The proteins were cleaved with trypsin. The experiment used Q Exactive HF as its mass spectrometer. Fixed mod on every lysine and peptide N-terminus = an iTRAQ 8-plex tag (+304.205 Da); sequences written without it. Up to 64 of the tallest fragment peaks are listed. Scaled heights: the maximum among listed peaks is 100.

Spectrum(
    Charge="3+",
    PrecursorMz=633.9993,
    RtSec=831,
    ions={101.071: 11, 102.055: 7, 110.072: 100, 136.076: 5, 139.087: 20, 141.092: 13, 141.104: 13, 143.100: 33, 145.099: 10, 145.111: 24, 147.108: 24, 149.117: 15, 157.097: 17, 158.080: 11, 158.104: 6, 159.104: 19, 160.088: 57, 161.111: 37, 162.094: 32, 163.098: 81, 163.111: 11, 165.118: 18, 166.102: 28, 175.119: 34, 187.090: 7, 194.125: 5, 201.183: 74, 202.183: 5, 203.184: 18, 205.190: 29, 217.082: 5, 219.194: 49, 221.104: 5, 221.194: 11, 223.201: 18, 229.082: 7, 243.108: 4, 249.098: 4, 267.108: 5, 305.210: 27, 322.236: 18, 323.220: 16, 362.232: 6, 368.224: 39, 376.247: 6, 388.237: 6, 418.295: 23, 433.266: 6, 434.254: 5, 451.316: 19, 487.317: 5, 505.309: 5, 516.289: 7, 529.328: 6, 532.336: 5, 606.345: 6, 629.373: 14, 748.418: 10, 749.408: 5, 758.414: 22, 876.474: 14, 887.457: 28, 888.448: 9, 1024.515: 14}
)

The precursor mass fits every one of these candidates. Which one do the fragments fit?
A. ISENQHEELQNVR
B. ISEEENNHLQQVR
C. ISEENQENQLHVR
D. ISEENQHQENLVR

A
Matched b and y ions per candidate: 9 for A, 2 for B, 2 for C and 3 for D.

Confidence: 0.99
Assigned peaks:
mz,ion
101.07,imm. Q
102.06,imm. E
110.07,imm. H
175.12,y1
305.21,intact tag
418.30,b1
487.32,b2-H2O
516.29,y4
629.37,y5
748.42,b4
758.41,y6
876.47,b5
887.46,y7
1024.52,y8